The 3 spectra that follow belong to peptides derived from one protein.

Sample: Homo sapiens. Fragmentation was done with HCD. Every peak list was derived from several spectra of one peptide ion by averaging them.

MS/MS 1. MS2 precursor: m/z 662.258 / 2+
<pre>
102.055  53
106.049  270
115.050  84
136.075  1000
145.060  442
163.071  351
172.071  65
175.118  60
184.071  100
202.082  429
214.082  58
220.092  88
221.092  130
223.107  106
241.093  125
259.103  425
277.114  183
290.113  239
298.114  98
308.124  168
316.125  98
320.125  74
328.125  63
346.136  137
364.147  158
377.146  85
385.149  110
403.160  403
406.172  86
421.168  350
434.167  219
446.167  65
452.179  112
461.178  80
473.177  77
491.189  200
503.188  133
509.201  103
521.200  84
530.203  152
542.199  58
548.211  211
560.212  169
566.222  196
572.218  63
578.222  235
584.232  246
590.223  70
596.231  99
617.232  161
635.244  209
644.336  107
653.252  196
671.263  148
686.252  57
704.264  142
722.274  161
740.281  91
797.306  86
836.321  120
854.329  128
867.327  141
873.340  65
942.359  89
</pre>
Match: GSYGSGGSSYGSGGGS
ID confidence: secure, 99%
Marked peaks: y1 at 106.049, internal-GG at 115.050, immonium Y at 136.075, b2 at 145.060, y2 at 163.071, internal-GGG at 172.071, y3-H2O at 202.082, y3 at 220.092, internal-YG at 221.092, y4-H2O at 259.103, y4 at 277.114, b3-H2O at 290.113, b3 at 308.124, y5-H2O at 346.136, y5 at 364.147, y6-H2O at 403.160, y6 at 421.168, b5-H2O at 434.167, b5 at 452.179, b6-H2O at 491.189, b6 at 509.201, b7-H2O at 548.211, b7 at 566.222, y7 at 584.232, b8-H2O at 635.244, b8 at 653.252, y8 at 671.263, b9-H2O at 722.274, b9 at 740.281, y10-H2O at 797.306, y11-H2O at 854.329, b11-H2O at 942.359

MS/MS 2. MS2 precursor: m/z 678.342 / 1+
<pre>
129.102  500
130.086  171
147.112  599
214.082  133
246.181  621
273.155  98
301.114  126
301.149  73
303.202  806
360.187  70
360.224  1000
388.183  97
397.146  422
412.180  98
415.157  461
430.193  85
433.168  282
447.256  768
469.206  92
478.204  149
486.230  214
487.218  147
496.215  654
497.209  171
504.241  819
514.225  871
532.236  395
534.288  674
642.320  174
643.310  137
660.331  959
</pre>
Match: GSSSGGVK
ID confidence: secure, 99%
Marked peaks: y1-H2O at 129.102, y1 at 147.112, y2 at 246.181, b4-H2O at 301.114, internal-SGGV at 301.149, y3 at 303.202, y4 at 360.224, b6-H2O at 415.157, b6 at 433.168, y5 at 447.256, a7 at 504.241, b7-H2O at 514.225, b7 at 532.236, y6 at 534.288, p-H2O at 660.331

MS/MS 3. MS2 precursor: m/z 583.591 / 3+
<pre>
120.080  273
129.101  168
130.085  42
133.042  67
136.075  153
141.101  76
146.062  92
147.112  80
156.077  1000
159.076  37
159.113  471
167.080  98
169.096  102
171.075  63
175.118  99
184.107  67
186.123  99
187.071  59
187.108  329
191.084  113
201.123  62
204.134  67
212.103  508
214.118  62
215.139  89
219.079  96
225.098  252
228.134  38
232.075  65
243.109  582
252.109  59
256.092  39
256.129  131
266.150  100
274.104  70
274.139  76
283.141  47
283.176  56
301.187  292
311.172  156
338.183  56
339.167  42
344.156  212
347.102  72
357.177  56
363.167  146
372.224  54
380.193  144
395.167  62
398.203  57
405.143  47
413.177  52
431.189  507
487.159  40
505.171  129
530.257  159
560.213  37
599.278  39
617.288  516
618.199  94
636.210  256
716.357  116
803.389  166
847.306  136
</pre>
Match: MSGEC[+57.0215]APNVSVSVSTSH
ID confidence: secure, 99%
Marked peaks: immonium C(cam) at 133.042, internal-AP-CO at 141.101, y1 at 156.077, internal-GE-CO at 159.076, internal-VS-CO at 159.113, internal-AP at 169.096, internal-PN-CO at 184.107, internal-NV-CO at 186.123, internal-GE at 187.071, internal-VS at 187.108, a2 at 191.084, internal-PN at 212.103, internal-NV at 214.118, b2 at 219.079, y2-H2O at 225.098, internal-C[+57.0215]A at 232.075, y2 at 243.109, internal-SGE-H2O at 256.092, internal-SVS-H2O at 256.129, internal-SGE at 274.104, internal-SVS at 274.139, internal-APN at 283.141, internal-PNV at 311.172, y3 at 344.156, internal-GEC[+57.0215] at 347.102, internal-PNVS at 398.203, b4 at 405.143, y4-H2O at 413.177, y4 at 431.189, y5 at 530.257, y6-H2O at 599.278, y6 at 617.288, b6-H2O at 618.199, b6 at 636.210, y7 at 716.357, y8 at 803.389, b8 at 847.306

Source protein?
Keratin, type II cytoskeletal 1 (KRT1, P04264).

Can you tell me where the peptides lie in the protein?
MSGECAPNVSVSVSTSH (493-509), GSYGSGGSSYGSGGGS (550-565), GSSSGGVK (617-624).

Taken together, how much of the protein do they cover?
41 of its 644 residues (6%).